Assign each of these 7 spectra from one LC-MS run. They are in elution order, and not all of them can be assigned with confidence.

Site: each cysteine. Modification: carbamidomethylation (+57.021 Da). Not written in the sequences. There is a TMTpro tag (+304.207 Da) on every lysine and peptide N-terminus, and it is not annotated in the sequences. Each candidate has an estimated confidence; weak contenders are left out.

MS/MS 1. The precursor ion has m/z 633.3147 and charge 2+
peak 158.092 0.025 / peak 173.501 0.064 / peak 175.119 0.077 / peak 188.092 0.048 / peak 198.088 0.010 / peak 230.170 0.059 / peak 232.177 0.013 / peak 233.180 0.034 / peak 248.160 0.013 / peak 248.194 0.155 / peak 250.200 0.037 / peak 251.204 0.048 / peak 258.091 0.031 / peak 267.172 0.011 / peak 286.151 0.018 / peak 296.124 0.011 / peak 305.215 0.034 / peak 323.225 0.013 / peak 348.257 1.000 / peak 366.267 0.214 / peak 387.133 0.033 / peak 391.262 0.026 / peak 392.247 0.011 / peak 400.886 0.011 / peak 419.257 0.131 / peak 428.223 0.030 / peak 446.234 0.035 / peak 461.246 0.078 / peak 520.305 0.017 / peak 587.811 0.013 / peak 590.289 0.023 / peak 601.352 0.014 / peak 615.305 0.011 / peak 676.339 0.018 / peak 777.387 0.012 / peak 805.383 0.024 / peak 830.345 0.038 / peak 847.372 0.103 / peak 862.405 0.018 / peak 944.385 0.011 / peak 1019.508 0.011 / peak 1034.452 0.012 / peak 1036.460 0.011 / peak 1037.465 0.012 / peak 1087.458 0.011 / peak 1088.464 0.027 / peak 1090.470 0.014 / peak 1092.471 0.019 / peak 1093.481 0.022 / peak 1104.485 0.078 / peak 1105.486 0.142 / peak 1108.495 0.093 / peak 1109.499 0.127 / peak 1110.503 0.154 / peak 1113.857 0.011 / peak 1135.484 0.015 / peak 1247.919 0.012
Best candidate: NPCEGTGAR [moderate]
Fragment matches: 175.12 y1 | 461.25 y5 | 590.29 y6 | 847.37 y8 | 419.26 b1 | 676.34 b3 | 805.38 b4 | 862.41 b5 | 158.09 y1-NH3 | 286.15 y3-NH3 | 830.35 y8-NH3 | 391.26 a1 | 777.39 a4 | 305.22 tag ion

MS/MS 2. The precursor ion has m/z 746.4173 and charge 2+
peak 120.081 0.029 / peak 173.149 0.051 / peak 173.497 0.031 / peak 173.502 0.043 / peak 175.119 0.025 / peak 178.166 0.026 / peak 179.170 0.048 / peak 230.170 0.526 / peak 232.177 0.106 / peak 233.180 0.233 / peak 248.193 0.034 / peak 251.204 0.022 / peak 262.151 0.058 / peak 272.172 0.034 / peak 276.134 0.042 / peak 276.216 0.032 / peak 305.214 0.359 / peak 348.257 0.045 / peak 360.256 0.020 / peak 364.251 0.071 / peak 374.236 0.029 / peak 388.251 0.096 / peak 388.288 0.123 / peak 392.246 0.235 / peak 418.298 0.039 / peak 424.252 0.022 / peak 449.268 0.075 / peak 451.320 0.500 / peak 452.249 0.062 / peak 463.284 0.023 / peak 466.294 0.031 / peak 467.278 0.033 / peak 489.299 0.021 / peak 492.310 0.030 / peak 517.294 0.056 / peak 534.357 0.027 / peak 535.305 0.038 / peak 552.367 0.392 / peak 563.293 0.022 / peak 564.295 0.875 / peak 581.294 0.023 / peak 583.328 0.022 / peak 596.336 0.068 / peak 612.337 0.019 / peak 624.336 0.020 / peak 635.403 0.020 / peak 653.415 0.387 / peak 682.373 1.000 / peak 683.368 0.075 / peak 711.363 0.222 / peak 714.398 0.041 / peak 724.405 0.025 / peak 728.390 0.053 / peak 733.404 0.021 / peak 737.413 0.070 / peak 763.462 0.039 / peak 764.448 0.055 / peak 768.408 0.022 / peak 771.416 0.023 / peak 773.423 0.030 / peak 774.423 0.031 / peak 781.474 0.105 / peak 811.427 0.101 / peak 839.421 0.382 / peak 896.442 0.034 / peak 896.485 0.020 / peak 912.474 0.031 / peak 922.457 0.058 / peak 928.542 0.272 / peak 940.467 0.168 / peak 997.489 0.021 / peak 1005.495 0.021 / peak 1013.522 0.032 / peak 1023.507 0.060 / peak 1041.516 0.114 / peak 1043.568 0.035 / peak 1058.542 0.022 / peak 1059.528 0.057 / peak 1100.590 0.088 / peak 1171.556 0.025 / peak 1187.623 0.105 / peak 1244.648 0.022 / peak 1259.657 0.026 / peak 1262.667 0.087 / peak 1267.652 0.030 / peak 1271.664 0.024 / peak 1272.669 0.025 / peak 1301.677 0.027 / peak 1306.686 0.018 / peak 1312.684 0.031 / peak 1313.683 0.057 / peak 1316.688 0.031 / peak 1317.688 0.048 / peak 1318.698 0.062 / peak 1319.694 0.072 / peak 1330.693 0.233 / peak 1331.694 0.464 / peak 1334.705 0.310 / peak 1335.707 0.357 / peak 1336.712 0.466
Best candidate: M[+15.9949]STAQTTK [low]
Fragment matches: 451.32 y1 | 552.37 y2 | 653.42 y3 | 781.47 y4 | 452.25 b1 | 711.36 b4 | 839.42 b5 | 940.47 b6 | 1041.52 b7 | 534.36 y2-H2O | 635.40 y3-H2O | 763.46 y4-H2O | 764.45 y4-NH3 | 922.46 b6-H2O | 1023.51 b7-H2O | 424.25 a1 | 612.34 a3 | 683.37 a4 | 811.43 a5 | 912.47 a6 | 1013.52 a7 | 737.41 precursor-H2O^2+ | 305.21 tag ion

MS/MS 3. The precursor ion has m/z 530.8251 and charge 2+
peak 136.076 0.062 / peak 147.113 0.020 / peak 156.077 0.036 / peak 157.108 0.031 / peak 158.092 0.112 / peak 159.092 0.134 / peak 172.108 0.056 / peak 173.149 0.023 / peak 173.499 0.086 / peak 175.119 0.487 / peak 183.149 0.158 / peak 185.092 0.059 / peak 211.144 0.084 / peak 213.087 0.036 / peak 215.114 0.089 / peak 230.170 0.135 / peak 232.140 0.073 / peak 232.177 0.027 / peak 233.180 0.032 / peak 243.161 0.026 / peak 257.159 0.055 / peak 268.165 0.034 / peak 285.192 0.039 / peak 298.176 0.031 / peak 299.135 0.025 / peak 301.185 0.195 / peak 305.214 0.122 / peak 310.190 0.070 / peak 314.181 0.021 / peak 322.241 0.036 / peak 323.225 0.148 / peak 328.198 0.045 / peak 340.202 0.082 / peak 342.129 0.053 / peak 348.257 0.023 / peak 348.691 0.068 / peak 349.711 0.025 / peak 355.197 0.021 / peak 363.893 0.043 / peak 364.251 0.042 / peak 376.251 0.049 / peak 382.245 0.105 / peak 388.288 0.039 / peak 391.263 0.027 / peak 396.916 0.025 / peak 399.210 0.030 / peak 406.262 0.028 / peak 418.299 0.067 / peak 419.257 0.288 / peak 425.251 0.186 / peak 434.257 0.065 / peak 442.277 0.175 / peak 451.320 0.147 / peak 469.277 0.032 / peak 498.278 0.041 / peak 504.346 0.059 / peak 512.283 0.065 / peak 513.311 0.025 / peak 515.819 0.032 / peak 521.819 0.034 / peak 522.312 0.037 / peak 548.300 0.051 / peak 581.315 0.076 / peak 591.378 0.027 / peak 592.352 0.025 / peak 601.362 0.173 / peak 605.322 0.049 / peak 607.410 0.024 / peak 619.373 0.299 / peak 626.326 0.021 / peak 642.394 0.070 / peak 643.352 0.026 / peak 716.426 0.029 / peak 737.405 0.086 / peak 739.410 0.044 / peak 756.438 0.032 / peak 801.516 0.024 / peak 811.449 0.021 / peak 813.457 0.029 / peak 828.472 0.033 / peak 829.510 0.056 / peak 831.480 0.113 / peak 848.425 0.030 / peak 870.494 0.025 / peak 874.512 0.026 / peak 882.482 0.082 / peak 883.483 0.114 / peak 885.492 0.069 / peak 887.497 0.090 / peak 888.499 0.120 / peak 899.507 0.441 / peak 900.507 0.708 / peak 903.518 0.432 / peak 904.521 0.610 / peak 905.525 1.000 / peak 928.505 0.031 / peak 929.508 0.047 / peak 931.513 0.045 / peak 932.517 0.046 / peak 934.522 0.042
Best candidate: LNSPIGR [low]
Fragment matches: 175.12 y1 | 232.14 y2 | 442.28 y4 | 643.35 y6 | 418.30 b1 | 619.37 b3 | 716.43 b4 | 829.51 b5 | 157.11 y1-H2O | 158.09 y1-NH3 | 215.11 y2-NH3 | 328.20 y3-NH3 | 425.25 y4-NH3 | 512.28 y5-NH3 | 626.33 y6-NH3 | 601.36 b3-H2O | 504.35 a2 | 591.38 a3 | 801.52 a5 | 521.82 precursor-H2O^2+ | 522.31 precursor-NH3^2+ | 268.17 int(PIG) | 298.18 int(SPI) | 299.14 int(NSP) | 355.20 int(SPIG) | 305.21 tag ion

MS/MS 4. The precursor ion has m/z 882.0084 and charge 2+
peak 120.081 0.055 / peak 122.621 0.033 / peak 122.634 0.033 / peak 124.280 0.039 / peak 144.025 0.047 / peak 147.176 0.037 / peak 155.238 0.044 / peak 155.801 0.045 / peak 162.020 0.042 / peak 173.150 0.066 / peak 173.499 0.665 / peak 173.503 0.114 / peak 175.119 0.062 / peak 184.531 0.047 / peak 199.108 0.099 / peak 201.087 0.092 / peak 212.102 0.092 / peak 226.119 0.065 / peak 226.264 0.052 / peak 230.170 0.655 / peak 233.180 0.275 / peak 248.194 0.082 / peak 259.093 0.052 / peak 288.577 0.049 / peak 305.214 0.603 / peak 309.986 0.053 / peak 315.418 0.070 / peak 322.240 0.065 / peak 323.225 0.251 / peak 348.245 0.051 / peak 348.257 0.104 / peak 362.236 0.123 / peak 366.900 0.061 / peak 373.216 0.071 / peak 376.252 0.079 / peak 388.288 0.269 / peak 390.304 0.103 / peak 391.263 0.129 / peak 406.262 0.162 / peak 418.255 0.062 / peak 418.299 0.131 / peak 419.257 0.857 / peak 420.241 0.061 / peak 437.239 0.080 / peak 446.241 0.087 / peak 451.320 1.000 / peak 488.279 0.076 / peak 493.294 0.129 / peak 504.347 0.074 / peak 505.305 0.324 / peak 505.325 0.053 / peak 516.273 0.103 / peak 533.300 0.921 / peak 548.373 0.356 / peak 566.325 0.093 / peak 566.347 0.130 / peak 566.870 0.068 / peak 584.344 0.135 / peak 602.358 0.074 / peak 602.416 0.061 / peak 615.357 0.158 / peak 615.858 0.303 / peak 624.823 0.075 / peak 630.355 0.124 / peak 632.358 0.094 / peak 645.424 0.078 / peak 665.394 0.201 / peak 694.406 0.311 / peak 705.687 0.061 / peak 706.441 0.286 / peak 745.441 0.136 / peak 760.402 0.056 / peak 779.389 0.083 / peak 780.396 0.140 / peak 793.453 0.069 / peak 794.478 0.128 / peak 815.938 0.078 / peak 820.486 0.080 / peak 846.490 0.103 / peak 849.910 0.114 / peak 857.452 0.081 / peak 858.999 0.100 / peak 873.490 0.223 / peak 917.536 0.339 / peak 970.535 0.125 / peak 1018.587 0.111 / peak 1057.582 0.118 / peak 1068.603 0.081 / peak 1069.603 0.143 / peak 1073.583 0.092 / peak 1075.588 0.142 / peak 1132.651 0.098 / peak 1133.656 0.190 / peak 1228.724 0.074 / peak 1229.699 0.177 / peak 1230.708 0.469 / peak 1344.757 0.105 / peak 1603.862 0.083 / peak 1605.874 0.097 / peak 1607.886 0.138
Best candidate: TEPLTPNPASK [moderate]
Fragment matches: 451.32 y1 | 706.44 y4 | 820.49 y5 | 917.54 y6 | 1018.59 y7 | 1228.72 y9 | 406.26 b1 | 632.36 b3 | 745.44 b4 | 846.49 b5 | 1057.58 b7 | 305.21 tag ion

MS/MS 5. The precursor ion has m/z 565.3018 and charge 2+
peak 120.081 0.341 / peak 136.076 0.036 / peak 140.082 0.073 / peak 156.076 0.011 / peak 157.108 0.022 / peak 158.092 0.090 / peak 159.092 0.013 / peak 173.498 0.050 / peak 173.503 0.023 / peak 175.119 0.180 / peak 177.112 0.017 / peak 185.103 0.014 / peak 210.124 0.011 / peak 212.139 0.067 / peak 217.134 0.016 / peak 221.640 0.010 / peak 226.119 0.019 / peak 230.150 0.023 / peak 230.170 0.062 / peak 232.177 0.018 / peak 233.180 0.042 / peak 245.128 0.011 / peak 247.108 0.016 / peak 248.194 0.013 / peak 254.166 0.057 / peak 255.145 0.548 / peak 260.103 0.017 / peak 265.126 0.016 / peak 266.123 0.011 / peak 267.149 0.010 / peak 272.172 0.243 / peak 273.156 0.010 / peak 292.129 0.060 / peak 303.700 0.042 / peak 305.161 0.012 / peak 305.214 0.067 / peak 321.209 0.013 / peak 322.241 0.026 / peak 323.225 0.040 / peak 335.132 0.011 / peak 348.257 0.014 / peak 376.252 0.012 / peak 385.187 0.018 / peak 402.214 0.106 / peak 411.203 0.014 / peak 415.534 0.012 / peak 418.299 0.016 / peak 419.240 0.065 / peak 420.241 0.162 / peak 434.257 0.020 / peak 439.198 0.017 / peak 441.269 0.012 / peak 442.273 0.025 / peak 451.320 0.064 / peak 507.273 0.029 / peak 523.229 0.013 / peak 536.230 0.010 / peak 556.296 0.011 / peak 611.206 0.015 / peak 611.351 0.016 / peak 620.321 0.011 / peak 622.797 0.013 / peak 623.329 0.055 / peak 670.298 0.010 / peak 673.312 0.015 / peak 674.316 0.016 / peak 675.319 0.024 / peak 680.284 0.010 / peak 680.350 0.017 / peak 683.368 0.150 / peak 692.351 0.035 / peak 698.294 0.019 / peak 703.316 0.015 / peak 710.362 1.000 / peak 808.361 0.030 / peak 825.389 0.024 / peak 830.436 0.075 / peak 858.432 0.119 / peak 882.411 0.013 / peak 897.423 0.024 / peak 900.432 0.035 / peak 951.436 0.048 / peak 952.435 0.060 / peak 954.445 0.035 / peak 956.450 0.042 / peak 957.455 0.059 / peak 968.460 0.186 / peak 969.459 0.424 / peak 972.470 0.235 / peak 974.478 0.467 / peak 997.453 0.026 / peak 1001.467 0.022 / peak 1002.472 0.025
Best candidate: DSGFFPR [low]
Fragment matches: 175.12 y1 | 272.17 y2 | 419.24 y3 | 623.33 y5 | 710.36 y6 | 420.24 b1 | 507.27 b2 | 858.43 b5 | 157.11 y1-H2O | 158.09 y1-NH3 | 255.15 y2-NH3 | 402.21 y3-NH3 | 692.35 y6-H2O | 830.44 a5 | 556.30 precursor-H2O^2+ | 217.13 int(FP-CO) | 245.13 int(FP) | 292.13 int(SGF) | 439.20 int(SGFF) | 120.08 F immonium | 305.21 tag ion

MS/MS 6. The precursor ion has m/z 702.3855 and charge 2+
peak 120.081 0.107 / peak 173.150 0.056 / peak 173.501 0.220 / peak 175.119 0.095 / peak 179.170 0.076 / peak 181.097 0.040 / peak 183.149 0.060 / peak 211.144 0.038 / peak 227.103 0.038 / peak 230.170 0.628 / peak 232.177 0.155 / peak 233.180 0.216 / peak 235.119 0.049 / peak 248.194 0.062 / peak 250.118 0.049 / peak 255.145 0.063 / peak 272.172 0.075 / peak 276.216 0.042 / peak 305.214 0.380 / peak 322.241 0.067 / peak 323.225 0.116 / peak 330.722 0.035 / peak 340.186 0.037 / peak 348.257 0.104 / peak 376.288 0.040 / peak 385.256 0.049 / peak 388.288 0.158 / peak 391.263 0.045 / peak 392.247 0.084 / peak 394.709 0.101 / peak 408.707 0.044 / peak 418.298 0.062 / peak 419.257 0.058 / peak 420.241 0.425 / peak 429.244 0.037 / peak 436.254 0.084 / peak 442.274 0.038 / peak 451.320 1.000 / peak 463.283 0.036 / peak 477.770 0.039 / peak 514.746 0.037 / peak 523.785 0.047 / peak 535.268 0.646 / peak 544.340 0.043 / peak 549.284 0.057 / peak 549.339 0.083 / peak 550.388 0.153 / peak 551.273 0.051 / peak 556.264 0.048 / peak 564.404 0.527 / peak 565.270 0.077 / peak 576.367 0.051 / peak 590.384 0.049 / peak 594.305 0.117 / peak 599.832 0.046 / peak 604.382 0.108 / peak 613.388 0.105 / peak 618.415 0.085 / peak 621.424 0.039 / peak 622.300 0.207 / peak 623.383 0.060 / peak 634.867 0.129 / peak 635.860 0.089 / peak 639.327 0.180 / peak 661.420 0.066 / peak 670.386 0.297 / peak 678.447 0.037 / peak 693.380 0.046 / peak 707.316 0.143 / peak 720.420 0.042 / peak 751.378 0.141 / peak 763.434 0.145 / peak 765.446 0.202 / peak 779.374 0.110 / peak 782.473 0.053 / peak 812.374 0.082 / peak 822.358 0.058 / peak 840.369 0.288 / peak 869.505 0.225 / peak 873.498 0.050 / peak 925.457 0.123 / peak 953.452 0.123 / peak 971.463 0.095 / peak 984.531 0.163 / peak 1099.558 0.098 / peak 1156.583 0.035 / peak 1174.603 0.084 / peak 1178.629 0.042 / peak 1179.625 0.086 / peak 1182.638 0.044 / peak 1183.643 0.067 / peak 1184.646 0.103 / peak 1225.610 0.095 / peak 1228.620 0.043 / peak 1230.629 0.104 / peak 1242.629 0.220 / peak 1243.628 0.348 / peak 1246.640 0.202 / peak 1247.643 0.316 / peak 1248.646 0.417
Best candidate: no peptide assigned

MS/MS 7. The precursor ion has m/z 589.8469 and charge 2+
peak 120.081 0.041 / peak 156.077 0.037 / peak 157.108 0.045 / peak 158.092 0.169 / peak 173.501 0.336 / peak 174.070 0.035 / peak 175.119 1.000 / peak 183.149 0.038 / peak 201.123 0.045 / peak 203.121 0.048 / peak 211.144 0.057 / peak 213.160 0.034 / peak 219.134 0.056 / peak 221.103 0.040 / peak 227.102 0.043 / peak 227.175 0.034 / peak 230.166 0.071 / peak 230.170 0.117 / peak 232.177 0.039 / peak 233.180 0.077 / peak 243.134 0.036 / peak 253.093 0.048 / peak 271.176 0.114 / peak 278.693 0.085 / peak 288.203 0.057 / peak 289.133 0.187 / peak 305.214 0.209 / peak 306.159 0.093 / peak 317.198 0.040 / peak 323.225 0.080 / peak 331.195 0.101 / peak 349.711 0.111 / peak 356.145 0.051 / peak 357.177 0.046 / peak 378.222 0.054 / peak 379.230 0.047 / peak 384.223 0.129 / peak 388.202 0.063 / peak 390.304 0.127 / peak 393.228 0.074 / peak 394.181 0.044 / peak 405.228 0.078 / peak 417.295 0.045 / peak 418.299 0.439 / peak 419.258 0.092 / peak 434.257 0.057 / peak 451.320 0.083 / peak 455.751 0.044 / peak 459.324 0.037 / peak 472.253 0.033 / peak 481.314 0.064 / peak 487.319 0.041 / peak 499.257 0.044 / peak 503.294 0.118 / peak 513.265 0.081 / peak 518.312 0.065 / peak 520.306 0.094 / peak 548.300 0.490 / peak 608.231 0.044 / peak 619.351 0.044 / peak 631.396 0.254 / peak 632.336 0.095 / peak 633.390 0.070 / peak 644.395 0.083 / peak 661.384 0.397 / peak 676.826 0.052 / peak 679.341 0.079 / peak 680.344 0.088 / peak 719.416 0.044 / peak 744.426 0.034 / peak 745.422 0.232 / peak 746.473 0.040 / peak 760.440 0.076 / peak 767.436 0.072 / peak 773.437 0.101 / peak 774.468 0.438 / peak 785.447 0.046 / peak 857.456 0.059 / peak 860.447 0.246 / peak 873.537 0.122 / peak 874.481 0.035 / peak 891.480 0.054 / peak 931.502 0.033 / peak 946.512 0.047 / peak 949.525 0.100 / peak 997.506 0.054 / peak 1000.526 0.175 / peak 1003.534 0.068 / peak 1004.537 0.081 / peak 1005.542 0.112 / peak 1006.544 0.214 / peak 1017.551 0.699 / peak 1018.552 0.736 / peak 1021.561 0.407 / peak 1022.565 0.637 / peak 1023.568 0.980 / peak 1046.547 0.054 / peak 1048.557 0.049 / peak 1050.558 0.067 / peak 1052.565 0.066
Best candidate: ENILVMR [high]
Share of listed intensity explained: 29% | Cleavages seen: 6 of 6 | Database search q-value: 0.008 | Protein match: Pre-mRNA-splicing regulator WTAP (Wtap, A0A8I5XW36) | Protein's organism: Rattus norvegicus
Fragment matches: 175.12 y1 | 306.16 y2 | 405.23 y3 | 518.31 y4 | 631.40 y5 | 434.26 b1 | 548.30 b2 | 661.38 b3 | 774.47 b4 | 873.54 b5 | 157.11 y1-H2O | 158.09 y1-NH3 | 289.13 y2-NH3 | 388.20 y3-NH3 | 520.31 a2 | 633.39 a3 | 746.47 a4 | 305.21 tag ion
Probably co-isolated: IPEEHDLESQIR (3+), giving 288.20 y2 | 503.29 y4 | 632.34 y5 | 644.40 b3 | 745.42 y6 | 773.44 b4 | 860.45 y7 | 997.51 y8

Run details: Organism of origin: Rattus norvegicus. Conditions of this sample: material: whole brain. Digestion: trypsin. Instrument used: Orbitrap Fusion. Fragmentation used: HCD.